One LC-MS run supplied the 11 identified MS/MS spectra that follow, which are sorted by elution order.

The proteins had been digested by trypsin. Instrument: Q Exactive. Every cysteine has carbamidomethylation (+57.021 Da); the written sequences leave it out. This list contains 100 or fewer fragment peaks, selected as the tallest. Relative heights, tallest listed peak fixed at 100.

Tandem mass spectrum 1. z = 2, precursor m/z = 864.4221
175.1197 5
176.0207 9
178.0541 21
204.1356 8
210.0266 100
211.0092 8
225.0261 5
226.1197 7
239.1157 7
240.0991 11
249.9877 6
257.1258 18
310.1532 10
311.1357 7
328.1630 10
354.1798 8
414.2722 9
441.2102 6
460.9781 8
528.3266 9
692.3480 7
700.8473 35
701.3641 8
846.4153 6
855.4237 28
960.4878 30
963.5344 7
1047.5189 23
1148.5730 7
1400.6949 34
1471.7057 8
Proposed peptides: {"QQAPQQSPYGDNPLGK": "very likely"}
Identified fragments: y2 204.14, internal-PQ 226.12, b2-H2O 239.12, b2-NH3 240.10, b2 257.13, b3-H2O 310.15, b3-NH3 311.14, b3 328.16, internal-PQQ 354.18, y4 414.27, internal-PQQS 441.21, y13++ 700.85, y8-NH3 846.42, p-H2O++ 855.42, y9 960.49, y10 1047.52, y13 1400.69, y14 1471.71

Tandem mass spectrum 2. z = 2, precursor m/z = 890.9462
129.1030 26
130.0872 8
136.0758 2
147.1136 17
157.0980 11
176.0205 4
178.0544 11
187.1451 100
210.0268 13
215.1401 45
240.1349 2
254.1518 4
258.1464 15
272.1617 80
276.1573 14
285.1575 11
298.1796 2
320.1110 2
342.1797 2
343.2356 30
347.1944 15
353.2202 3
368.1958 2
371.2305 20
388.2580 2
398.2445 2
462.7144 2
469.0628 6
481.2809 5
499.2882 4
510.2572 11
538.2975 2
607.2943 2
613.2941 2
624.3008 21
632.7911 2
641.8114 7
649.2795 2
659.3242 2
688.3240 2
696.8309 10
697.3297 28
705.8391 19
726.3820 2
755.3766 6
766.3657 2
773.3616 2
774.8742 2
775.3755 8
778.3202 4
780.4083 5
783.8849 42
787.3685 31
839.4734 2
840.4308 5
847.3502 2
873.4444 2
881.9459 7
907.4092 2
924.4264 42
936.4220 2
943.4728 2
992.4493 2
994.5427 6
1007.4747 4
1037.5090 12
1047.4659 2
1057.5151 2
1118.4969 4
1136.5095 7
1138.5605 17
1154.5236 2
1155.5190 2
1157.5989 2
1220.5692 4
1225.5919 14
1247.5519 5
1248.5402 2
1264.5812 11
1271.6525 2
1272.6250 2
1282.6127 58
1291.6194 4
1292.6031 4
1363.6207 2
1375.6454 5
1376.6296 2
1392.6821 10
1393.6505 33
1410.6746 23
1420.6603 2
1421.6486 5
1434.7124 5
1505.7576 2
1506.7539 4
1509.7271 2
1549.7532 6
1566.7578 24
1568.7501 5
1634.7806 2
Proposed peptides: {"TIGVQGSTIHYNYAEK": "near certain"}
Identified fragments: y1-H2O 129.10, y1-NH3 130.09, Imm-Y 136.08, y1 147.11, internal-GV 157.10, a2 187.15, b2 215.14, b3-H2O 254.15, y2-H2O 258.15, b3 272.16, y2 276.16, internal-GVQ 285.16, internal-GVQG 342.18, a4 343.24, y3 347.19, b4-H2O 353.22, b4 371.23, internal-IGVQ 398.24, b5-H2O 481.28, b5 499.29, y4 510.26, b6-H2O 538.30, y10++ 613.29, y5 624.30, y11++ 641.81, y12-H2O++ 696.83, y12-NH3++ 697.33, y12++ 705.84, b8-H2O 726.38, y13++ 755.38, y14-H2O++ 774.87, y14-NH3++ 775.38, y14++ 783.88, y6 787.37, b9-H2O 839.47, y15++ 840.43, p-H2O++ 881.95, y7-NH3 907.41, y7 924.43, b10 994.54, y8 1037.51, y9 1138.56, b11 1157.60, y10 1225.59, b12 1271.65, y11 1282.61, y12-NH3 1393.65, y12 1410.67, b13 1434.71, b14 1505.76, y13 1509.73, y14-NH3 1549.75, y14 1566.76, b15 1634.78

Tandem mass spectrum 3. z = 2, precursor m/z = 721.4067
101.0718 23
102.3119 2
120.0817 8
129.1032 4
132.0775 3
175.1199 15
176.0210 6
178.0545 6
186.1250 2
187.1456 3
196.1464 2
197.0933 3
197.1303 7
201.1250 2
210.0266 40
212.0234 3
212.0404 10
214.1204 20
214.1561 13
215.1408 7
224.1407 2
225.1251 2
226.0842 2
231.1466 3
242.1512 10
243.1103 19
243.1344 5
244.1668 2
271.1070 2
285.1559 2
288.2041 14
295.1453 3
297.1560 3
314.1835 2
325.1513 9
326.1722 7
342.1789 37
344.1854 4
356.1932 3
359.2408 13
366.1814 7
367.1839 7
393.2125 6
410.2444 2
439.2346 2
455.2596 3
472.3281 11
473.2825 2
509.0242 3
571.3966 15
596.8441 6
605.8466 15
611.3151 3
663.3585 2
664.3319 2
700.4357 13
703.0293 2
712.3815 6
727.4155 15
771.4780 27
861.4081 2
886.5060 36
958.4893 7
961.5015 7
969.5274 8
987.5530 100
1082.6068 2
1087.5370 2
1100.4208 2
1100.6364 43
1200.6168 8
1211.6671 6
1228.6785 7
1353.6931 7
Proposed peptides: {"VNQLTDAEVLAIR": "near certain"}
Identified fragments: Imm-Q 101.07, y1 175.12, a2 186.13, internal-LT-CO 187.15, b2-NH3 197.09, internal-LT-H2O 197.13, b2 214.12, internal-QL-CO 214.16, internal-LT 215.14, internal-QL 242.15, internal-NQ 243.11, y2 288.20, a3 314.18, b3-NH3 325.15, b3 342.18, internal-NQL 356.19, y3 359.24, b4 455.26, y4 472.33, y5 571.40, y11-H2O++ 605.85, y12-NH3++ 663.36, y6 700.44, y7 771.48, y8 886.51, y9-H2O 969.53, y9 987.55, y10 1100.64, y11-NH3 1211.67, y11 1228.68

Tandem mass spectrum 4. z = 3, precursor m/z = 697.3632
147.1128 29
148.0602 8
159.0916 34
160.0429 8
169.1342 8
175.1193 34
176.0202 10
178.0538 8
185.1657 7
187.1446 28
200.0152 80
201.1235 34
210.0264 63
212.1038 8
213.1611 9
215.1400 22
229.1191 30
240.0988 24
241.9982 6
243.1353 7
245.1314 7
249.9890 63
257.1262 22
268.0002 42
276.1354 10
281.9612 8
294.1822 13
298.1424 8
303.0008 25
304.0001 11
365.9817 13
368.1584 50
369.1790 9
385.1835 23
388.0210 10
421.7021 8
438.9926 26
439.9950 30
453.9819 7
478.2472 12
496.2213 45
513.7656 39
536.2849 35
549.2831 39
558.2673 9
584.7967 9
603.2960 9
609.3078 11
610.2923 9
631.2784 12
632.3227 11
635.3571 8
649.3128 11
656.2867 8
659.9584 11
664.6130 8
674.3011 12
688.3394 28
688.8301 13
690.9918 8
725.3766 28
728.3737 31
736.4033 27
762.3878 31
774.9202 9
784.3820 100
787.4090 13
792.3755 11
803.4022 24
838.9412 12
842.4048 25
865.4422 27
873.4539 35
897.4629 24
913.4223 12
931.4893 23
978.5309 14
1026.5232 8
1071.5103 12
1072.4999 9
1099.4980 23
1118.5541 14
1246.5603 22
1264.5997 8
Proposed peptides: {"VETPTSPETAVLETVPYTR": "very likely"}
Identified fragments: y1 175.12, a2 201.12, b2 229.12, y4 536.28, y5 635.36, y6 736.40, y7 865.44, y17++ 931.49, y8 978.53

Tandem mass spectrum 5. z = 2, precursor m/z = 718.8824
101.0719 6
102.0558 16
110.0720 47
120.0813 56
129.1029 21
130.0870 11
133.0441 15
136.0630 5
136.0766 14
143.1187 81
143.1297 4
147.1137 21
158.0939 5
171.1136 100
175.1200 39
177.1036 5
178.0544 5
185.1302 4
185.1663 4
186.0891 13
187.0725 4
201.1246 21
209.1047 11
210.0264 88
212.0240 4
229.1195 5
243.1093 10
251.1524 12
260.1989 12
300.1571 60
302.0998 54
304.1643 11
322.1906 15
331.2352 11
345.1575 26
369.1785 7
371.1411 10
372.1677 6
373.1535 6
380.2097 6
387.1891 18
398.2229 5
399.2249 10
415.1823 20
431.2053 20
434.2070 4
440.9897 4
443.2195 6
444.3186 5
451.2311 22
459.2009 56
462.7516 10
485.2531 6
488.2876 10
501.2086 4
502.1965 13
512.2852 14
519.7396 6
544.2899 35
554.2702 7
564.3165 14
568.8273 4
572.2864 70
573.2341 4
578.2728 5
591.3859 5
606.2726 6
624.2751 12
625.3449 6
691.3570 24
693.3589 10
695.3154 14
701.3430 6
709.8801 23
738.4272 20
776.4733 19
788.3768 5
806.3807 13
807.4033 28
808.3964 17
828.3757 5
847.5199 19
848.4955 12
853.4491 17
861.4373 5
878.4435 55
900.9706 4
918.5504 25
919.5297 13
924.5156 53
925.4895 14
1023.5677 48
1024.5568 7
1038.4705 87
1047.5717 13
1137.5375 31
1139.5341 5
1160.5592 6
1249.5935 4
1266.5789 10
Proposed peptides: {"QGGFEAAGQFLALK": "near certain"}
Identified fragments: a1 101.07, Imm-E 102.06, Imm-F 120.08, y1-H2O 129.10, y1-NH3 130.09, y1 147.11, a2 158.09, b2 186.09, b3 243.11, y2 260.20, y3 331.24, b4-H2O 372.17, b4-NH3 373.15, y4 444.32, b5-H2O 501.21, b5-NH3 502.20, b6-NH3 573.23, y5 591.39, p-H2O++ 709.88, y7 776.47, b9-H2O 828.38, y8 847.52, y9 918.55, y10 1047.57, b12-NH3 1160.56
Another precursor seems to contribute: GLEVCANEIFER, charge 2, m/z 718.85; its peaks: b2 171.11, y1 175.12, b3 300.16, y2 304.16, b4 399.22, y3 451.23, y4 564.32, y5 693.36, y6 807.40, y7 878.44, y8 1038.47, y9 1137.54, y10 1266.58

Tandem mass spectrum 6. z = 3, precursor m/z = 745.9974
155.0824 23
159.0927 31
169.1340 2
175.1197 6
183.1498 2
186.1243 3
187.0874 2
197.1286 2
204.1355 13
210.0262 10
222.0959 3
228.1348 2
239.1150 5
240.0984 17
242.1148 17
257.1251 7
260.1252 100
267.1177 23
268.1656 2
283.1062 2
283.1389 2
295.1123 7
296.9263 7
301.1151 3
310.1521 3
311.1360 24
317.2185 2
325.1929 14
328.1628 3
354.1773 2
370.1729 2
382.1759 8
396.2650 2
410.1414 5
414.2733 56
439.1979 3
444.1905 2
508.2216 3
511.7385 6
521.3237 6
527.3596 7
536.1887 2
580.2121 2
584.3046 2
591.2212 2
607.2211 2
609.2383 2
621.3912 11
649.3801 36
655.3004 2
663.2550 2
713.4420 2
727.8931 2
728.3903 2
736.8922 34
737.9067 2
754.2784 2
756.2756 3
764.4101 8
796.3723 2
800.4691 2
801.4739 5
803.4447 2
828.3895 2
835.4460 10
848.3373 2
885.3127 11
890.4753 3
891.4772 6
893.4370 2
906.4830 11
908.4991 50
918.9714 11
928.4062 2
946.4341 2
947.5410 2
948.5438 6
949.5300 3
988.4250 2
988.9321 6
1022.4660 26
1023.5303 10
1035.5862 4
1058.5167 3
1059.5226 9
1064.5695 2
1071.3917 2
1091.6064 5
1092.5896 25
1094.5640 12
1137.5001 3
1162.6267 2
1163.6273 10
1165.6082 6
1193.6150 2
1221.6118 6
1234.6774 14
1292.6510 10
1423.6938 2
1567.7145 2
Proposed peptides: {"MYDGSMAEWAADPARPVQPGS": "near certain"}
Identified fragments: Imm-W 159.09, y3-H2O 242.11, y3 260.13, a2 267.12, internal-QPG 283.14, b2 295.11, y4-H2O 370.17, b3 410.14, internal-WAAD 444.19, internal-PARPV 521.32, b5-H2O 536.19, y6 584.30, internal-PARPVQ 649.38, b7 756.28, b8 885.31, y9-H2O 890.48, y9-NH3 891.48, y9 908.50, b18++ 988.93, y10 1023.53, b9 1071.39, y11 1094.56, y12 1165.61
Another precursor seems to contribute: QQAAGSFSWLPLGK, charge 2, m/z 745.39; its peaks: y2 204.14, b2 257.13, y3 317.22, b3 328.16, y4 414.27, y5 527.36, y6 713.44, y7 800.47, y8 947.54, y11 1162.63

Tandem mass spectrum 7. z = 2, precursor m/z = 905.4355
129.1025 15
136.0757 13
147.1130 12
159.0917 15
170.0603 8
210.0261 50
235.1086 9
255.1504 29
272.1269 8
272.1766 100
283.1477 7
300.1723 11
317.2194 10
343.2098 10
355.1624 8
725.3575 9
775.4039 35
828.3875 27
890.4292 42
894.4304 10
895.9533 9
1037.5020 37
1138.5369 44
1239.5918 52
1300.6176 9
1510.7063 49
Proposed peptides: {"WLDGVTTFDGGDASAAVK": "very likely"}
Identified fragments: y1-H2O 129.10, y1 147.11, Imm-W 159.09, internal-DGV 272.13, a2 272.18, b2 300.17, y3 317.22, y9 775.40, y10 890.43, y11 1037.50, y12 1138.54, y13 1239.59, y16 1510.71

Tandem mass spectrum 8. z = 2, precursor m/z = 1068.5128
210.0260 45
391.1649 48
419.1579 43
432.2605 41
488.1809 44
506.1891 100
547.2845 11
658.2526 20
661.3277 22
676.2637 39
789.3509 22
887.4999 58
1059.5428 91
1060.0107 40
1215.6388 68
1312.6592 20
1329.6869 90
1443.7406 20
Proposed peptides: {"[-17.0265]-QSGYSSTINGVGDLLNDREK": "very likely"}
Identified fragments: a4 391.16, b4 419.16, y3 432.26, b5-H2O 488.18, b5 506.19, y4 547.28, y5 661.33, b7-H2O 676.26, b8-H2O 789.35, y7 887.50, y9 1059.54, p-NH3++ 1060.01, y11 1215.64, y12-NH3 1312.66, y12 1329.69

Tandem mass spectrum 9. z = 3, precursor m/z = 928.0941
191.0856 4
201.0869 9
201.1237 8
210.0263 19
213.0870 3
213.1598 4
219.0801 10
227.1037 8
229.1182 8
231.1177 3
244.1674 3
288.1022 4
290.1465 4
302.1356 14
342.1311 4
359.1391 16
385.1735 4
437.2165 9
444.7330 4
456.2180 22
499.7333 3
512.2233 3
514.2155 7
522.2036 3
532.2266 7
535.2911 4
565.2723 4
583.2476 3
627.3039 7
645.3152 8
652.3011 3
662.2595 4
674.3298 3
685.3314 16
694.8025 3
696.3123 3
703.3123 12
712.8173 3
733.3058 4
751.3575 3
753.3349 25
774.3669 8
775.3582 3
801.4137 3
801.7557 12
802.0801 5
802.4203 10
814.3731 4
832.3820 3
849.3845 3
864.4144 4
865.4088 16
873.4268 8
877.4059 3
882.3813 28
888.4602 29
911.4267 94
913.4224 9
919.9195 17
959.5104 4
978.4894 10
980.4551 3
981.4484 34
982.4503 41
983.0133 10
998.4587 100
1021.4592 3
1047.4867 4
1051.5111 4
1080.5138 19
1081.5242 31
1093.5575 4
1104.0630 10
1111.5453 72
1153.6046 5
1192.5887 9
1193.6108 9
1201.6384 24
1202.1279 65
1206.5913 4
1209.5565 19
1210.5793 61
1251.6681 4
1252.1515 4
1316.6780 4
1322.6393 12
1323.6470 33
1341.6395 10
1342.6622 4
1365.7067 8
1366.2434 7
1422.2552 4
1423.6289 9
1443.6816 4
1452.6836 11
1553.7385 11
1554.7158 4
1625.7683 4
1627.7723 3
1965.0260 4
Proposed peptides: {"SMSAYGTALNADGTTMVLSPESEFFR": "very likely"}
Identified fragments: a2 191.09, b2 219.08, b3-H2O 288.10, b4-H2O 359.14, y7++ 456.22, y8++ 499.73, b5-H2O 522.20, y5 685.33, y6 814.37, y7 911.43, y8-H2O 980.46, y8 998.46, y9 1111.55, y11-H2O 1323.65, b15-H2O 1423.63
Another precursor seems to contribute: TAETELEVVEGMQFDR, charge 2, m/z 927.43; its peaks: y2 290.15, b3 302.14, y3 437.22, b5 532.23, y4 565.27, y5 696.31, y6 753.33, b8 873.43, y7 882.38, y8 981.45, y9 1080.51, y10 1209.56, y11 1322.64

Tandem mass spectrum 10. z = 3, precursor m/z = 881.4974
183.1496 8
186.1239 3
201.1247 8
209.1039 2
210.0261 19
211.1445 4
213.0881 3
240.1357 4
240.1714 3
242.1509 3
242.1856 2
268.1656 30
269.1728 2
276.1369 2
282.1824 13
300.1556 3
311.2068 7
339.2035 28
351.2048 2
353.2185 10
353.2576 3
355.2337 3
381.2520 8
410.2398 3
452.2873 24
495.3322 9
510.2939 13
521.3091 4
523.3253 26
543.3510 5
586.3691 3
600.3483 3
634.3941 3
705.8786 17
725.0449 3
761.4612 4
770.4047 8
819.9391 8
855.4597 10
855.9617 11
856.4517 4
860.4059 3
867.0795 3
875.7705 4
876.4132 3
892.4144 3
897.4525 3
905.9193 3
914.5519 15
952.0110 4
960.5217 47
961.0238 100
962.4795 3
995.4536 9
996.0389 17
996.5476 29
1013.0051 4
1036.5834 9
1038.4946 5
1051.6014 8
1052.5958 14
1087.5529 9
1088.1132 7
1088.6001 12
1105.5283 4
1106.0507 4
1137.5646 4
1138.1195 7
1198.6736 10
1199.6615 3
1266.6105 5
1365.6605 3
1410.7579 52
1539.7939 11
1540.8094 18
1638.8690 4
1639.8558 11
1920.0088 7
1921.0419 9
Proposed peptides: {"TVPAVALAPLAVEPDFHGTGIGGALIR": "near certain"}
Identified fragments: b2 201.12, internal-AVA 242.15, internal-VPA 268.17, internal-LAP 282.18, internal-AVE 300.16, internal-PAVA 339.20, b4-H2O 351.20, internal-ALAP 353.22, internal-AVAL 355.23, internal-PLAV 381.25, internal-PAVAL 452.29, internal-PLAVE 510.29, b6-H2O 521.31, internal-PAVALA 523.33, y6 586.37, b7-H2O 634.39, y14++ 705.88, y15++ 770.40, y16++ 819.94, y17++ 855.46, b17-H2O++ 855.96, y10 914.55, y19-NH3++ 952.01, y19++ 960.52, y19++ iso1 961.02, y20++ 996.04, y20++ iso1 996.55, y11 1051.60, y21++ 1052.60, y22++ 1088.11, y12 1198.67, y14 1410.76, y15 1539.79, y15 iso1 1540.81, y16 1638.87, y19 1920.01

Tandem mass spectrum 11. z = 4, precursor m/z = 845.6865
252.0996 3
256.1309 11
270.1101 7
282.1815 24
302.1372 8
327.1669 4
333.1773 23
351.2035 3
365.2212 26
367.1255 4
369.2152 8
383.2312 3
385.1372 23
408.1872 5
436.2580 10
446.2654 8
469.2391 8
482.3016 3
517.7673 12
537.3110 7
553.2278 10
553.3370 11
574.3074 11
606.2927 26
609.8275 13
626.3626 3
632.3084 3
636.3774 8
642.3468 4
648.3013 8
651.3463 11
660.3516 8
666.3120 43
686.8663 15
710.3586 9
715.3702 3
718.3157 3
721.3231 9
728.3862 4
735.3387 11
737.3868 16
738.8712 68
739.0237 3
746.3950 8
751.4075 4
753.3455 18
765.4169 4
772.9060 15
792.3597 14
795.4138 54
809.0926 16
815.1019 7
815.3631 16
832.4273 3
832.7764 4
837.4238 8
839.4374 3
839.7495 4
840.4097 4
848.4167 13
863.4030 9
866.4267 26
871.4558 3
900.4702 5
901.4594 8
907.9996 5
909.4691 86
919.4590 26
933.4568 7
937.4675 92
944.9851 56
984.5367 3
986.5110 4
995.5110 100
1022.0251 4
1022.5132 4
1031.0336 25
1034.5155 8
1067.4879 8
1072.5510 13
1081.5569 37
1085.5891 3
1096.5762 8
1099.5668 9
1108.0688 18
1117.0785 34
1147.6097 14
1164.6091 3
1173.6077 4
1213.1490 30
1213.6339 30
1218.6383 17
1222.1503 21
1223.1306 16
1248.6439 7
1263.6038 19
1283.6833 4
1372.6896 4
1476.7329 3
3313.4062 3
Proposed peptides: {"DGPDPALSLAPIATATAEVIGRPVGFAADCIGEK": "near certain"}
Identified fragments: b3-H2O 252.10, b3 270.11, internal-PAL 282.18, internal-TAE 302.14, y3 333.18, b4-H2O 367.13, internal-PALS 369.22, internal-PIAT 383.23, b4 385.14, y4 446.27, internal-PALSL 482.30, b6 553.23, internal-PALSLA 553.34, y5 606.29, y12++ 632.31, b7-H2O 648.30, b7 666.31, y13++ 710.36, y6 721.32, b8-H2O 735.34, y14++ 738.87, b8 753.35, y7 792.36, y15++ 795.41, y24+++ 815.10, b9-H2O 848.42, y8 863.40, b9 866.43, y17-H2O++ 900.47, y17++ 909.47, b10-H2O 919.46, b10 937.47, y18++ 944.99, y19-H2O++ 986.51, y19++ 995.51, y20-H2O++ 1022.03, y20-NH3++ 1022.51, y20++ 1031.03, b11 1034.52, y10 1067.49, y21-H2O++ 1072.55, y21++ 1081.56, y22-H2O++ 1108.07, y22++ 1117.08, b12 1147.61, y23-H2O++ 1164.61, y23++ 1173.61, y24-H2O++ 1213.15, y24-NH3++ 1213.63, b13 1218.64, y24++ 1222.15, y25-H2O++ 1248.64, y12 1263.60, y14 1476.73